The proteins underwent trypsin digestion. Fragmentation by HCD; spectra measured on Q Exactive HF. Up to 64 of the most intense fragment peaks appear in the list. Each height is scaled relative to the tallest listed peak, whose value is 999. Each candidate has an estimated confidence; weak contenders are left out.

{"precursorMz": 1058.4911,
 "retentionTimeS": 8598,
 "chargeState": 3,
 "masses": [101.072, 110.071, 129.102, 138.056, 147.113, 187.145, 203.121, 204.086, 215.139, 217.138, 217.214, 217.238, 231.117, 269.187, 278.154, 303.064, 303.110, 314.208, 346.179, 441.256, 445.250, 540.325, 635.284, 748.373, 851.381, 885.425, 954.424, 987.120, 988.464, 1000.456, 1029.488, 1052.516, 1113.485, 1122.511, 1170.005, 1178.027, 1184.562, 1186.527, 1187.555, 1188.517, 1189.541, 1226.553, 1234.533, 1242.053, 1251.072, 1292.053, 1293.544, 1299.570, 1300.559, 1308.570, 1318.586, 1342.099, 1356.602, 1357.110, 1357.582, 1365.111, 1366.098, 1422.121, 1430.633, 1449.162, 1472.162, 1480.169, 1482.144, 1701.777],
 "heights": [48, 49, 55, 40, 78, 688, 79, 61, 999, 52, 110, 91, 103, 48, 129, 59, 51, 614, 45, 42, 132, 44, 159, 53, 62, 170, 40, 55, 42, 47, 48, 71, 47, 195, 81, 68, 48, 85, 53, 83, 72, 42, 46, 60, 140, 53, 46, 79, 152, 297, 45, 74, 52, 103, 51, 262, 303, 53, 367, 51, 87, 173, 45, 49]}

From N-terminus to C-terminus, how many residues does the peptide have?
The peptide has 27 residues.

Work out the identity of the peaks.
147.11 → y1
278.15 → y2
635.28 → y5
748.37 → y6
885.43 → y7
1000.46 → y8
1188.52 → y10
1701.78 → y14
851.38 → y14++
1029.49 → y17++
1122.51 → y19++
1186.53 → y20++
1251.07 → y21++
1308.57 → y22++
1365.11 → y23++
1430.63 → y24++
1480.17 → y25++
987.12 → y25+++
215.14 → b2
314.21 → b3
445.25 → b4
129.10 → y1-H2O
1113.49 → y9-H2O
1178.03 → y20-NH3++
1242.05 → y21-H2O++
1356.60 → y23-NH3++
1422.12 → y24-NH3++
540.33 → b5-H2O
187.15 → a2
203.12 → internal VM-CO
231.12 → internal VM
101.07 → Imm-Q
110.07 → Imm-H
1357.11 → y23-NH3++ 13C

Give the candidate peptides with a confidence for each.
TLVMLDEQGEQLDRVEEGMN(deam)HINQDMK
Estimated confidence: near certain, 98%